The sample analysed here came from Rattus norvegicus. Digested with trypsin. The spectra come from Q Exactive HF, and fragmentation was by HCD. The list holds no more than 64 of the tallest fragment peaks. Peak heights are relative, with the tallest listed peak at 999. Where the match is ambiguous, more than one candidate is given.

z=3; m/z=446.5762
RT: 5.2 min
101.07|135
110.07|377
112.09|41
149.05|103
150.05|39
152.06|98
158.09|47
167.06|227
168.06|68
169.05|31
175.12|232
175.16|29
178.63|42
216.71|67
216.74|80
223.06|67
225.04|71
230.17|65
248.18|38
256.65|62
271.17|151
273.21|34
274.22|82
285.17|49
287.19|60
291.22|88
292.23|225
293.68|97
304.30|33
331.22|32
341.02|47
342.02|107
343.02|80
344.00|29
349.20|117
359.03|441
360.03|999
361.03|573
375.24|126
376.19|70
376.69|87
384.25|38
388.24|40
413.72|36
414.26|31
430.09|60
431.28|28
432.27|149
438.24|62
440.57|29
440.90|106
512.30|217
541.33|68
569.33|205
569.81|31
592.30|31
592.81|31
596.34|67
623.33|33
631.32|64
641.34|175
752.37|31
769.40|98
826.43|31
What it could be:
* (tmt)-TTHQEHSIR: very high, 99%
Matched intensity: 37%
Bonds covered: 7 of 8
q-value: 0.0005
Assigned peaks:
  101.07 immonium Q
  110.07 immonium H
  112.09 immonium R-17
  158.09 y1-17
  175.12 y1
  230.17 whole tag
  256.65 y4^2
  285.17 b3^2
  331.22 b1
  349.20 b4^2
  375.24 y3
  376.19 y6-18^2
  376.69 y6-17^2
  413.72 b5^2
  414.26 b2-18
  432.27 b2
  440.57 prec-18^3
  440.90 prec-17^3
  512.30 y4
  541.33 a3
  569.33 b3
  623.33 y5-18
  641.34 y5
  752.37 y6-17
  769.40 y6
  826.43 b5